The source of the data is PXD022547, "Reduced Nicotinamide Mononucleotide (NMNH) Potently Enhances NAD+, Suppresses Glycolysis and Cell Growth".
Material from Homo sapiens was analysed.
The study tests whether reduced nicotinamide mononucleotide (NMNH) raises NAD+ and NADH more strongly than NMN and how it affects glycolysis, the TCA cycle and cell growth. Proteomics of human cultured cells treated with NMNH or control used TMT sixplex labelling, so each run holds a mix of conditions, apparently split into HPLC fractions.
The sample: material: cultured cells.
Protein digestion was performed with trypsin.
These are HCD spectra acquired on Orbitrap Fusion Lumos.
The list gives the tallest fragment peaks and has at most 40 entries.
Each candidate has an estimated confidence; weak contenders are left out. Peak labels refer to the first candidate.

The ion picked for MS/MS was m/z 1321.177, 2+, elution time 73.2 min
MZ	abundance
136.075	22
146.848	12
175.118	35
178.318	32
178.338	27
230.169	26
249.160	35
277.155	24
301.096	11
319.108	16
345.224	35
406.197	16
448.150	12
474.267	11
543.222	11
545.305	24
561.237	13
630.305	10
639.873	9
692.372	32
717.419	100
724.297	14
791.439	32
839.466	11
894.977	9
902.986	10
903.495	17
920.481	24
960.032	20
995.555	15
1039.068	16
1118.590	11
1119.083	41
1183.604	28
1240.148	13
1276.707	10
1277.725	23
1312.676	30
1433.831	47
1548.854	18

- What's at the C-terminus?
  The residue is arginine (R).

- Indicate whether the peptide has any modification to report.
  Yes, this peptide carries carbamidomethylation on C4 and a TMT 6/10/11-plex tag on K13.

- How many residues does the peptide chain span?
  Number of residues: 21.

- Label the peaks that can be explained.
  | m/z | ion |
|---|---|
| 175.118 | y1 +R |
| 345.224 | y3 +AV |
| 474.267 | y4 +E |
| 545.305 | y5 +A |
| 692.372 | y6 +F |
| 791.439 | y7 +V |
| 920.481 | y8 +E |
| 1433.831 | y11 +GVK[+229.1629] |
| 717.419 | y11²⁺ |
| 1548.854 | y12 +D |
| 902.986 | y14²⁺ +QQ |
| 1118.590 | y18²⁺ |
| 277.155 | b2 +YL |
| 406.197 | b3 +E |
| 724.297 | b6 +C[+57.0215]SA |
| 249.160 | a2 |
| 1312.676 | p-NH3²⁺ |
| 301.096 | int. C[+57.0215]SA-H2O |
| 319.108 | int. C[+57.0215]SA |
| 448.150 | int. EC[+57.0215]SA |
| 136.075 | Y immonium |
| 230.169 | whole tag |
| 903.495 | y14²⁺ M+1 |

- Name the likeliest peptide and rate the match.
  1. YLEC[+57.0215]SALQQDGVK[+229.1629]EVFAEAVR (very strong)

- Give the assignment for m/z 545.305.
  m/z 545.305 is due to y5, that is, the last 5 residues (AEAVR), charge 1+.

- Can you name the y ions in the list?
  y1, y3, y4, y5, y6, y7, y8, y11, y12, y14 and y18.

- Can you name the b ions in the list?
  b2, b3 and b6.